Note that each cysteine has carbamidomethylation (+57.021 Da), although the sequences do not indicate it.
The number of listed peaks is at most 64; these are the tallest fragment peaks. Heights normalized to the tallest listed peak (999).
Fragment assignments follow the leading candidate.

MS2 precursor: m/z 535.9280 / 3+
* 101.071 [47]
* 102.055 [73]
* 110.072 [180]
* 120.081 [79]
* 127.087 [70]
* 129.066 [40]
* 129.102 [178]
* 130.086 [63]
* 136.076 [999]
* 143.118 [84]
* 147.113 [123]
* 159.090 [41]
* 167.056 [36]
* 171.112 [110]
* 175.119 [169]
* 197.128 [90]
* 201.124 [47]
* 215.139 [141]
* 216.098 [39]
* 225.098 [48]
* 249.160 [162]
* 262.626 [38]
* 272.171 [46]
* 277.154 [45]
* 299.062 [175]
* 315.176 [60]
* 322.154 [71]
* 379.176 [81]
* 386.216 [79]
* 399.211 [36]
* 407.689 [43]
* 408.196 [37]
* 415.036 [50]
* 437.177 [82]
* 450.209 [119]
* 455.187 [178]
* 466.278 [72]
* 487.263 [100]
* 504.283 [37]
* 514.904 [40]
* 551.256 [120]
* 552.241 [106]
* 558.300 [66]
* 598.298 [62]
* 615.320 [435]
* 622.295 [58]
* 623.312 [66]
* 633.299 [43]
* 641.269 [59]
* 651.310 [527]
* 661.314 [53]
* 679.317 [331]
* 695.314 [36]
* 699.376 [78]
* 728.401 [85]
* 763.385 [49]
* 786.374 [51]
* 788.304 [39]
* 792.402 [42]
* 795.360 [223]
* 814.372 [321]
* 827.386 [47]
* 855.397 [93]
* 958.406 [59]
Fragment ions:
y1: 175.12
y2: 322.15
y3: 379.18
y4: 450.21
y5: 551.26
y6: 622.30
y7: 679.32
y8: 792.40
b2: 225.10
b4: 455.19
b5: 552.24
b6: 651.31
b7: 814.37
b7^2+: 407.69
y3-CH4SO: 315.18
y4-CH4SO: 386.22
y5-CH4SO: 487.26
y6-CH4SO: 558.30
y7-CH4SO: 615.32
y7-H2O: 661.31
y8-CH4SO: 728.40
b4-H2O: 437.18
b6-H2O: 633.30
a6: 623.31
a7: 786.37
internal-GA-CO: 101.07
internal-GA: 129.07
internal-LG-CO: 143.12
internal-LG: 171.11
internal-PV: 197.13
internal-YL-CO: 249.16
internal-YL: 277.15
imm. E: 102.06
imm. H: 110.07
imm. Y: 136.08
Proposed sequence: HSETPVYLGATAGM(+15.99)R, 99%
PTMs: oxidation on M14 | Theoretical neutral mass: 1604.7617 Da | Backbone bonds with an ion: 12 of 14 | Species: Danio rerio | Residues the ladder does not order: H1-S2, E3-T4

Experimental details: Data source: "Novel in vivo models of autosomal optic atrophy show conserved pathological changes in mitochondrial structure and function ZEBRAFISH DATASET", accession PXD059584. Sample from Danio rerio. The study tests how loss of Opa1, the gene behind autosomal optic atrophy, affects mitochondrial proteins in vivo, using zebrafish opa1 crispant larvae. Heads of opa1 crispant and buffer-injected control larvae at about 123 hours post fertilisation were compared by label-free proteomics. Protease for the digest: trypsin. Tandem mass spectra were obtained on Q Exactive. Where isotope peaks gave a fragment's charge, it was converted to its singly charged m/z.